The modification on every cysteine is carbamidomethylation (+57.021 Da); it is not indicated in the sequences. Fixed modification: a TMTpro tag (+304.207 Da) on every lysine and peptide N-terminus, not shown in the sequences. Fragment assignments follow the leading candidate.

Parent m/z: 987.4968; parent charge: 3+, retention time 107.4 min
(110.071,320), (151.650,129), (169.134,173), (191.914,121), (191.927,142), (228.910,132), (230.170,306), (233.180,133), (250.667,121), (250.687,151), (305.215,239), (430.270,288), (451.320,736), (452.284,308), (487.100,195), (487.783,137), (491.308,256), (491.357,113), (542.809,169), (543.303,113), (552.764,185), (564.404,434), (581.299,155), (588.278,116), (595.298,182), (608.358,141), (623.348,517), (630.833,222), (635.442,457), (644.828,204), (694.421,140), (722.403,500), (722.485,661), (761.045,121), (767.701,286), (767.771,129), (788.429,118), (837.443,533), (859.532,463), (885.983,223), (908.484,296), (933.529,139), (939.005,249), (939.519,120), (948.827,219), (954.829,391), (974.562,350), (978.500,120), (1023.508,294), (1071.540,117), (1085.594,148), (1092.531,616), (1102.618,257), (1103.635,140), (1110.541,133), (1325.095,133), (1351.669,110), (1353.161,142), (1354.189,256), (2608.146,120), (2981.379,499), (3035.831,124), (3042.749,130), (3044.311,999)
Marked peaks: 451.320 -> y1, 1092.531 -> b8-H3PO4, 837.443 -> b5, 623.348 -> b3, 859.532 -> y5, 635.442 -> y3, 564.404 -> y2, 954.829 -> parent-H3PO4³⁺, 974.562 -> y6, 110.071 -> immonium H, 452.284 -> b1, 908.484 -> b6, 1023.508 -> b7, 430.270 -> y5²⁺, 1102.618 -> y7, 305.215 -> intact tag, 885.983 -> y13²⁺, 542.809 -> y7-H2O²⁺, 1085.594 -> y7-NH3, 608.358 -> y8²⁺, 487.783 -> y6²⁺, 543.303 -> y7-NH3²⁺
Ranked matches:
1) FGNVDADS[Phospho]PVEETIQDHSALK [0.98]
Modified residues: phosphorylation on S8
Backbone bonds with an ion: 13 of 20
Species: Mus musculus
Order taken from the database: G2-N3, V4-D5, P9-T13, H17-S18

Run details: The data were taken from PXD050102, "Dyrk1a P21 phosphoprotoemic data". Sample organism: Mus musculus. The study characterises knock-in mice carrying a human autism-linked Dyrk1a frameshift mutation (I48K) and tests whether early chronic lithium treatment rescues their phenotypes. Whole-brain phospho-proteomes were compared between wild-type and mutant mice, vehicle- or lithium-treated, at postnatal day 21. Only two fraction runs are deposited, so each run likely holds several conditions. The sample: material: whole brain; time: postnatal day 21; extract: phosphopeptide immunoaffinity enrichment. Protease for the digest: trypsin. Spectra were recorded on Orbitrap Fusion using HCD fragmentation.